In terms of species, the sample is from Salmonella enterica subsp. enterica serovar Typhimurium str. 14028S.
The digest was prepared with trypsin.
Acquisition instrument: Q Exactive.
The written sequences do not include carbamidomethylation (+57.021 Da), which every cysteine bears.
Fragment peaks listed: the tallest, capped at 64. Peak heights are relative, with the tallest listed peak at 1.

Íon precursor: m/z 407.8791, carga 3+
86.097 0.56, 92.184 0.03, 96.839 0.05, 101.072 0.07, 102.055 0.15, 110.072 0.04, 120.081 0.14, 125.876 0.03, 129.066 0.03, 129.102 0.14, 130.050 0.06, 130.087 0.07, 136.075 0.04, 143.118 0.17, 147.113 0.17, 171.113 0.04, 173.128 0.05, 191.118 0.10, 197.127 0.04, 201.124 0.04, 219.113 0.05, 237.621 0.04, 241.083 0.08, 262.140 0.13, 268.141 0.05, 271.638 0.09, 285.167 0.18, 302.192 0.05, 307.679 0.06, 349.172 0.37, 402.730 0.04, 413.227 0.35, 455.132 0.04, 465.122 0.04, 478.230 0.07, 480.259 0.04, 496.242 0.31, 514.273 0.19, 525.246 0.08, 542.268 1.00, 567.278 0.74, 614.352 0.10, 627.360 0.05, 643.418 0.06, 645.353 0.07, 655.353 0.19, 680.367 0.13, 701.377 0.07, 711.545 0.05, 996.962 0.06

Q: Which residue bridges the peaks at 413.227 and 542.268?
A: The interval measures 129.041 and matches glutamate (E), residue mass 129.043.

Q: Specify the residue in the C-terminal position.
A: Lysine, symbol K.

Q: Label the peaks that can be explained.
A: 147.113 = y1 | 262.140 = y2 | 349.172 = y3 | 496.242 = y4 | 567.278 = y5 | 680.367 = y6 | 285.167 = b2 | 413.227 = b3 | 542.268 = b4 | 271.638 = b4++ | 655.353 = b5 | 129.102 = y1-H2O | 130.087 = y1-NH3 | 478.230 = y4-H2O | 268.141 = b2-NH3 | 525.246 = b4-NH3 | 514.273 = a4 | 627.360 = a5 | 191.118 = int AF-CO | 219.113 = int AF | 86.097 = imm. L/I | 101.072 = imm. Q | 102.055 = imm. E | 120.081 = imm. F

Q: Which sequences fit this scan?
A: RQQEIAFSDK 99%

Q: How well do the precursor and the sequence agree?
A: The m/z calculates to 407.8789, so the error is +0.4 ppm.

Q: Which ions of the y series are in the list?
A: y1, y2, y3, y4, y5 and y6.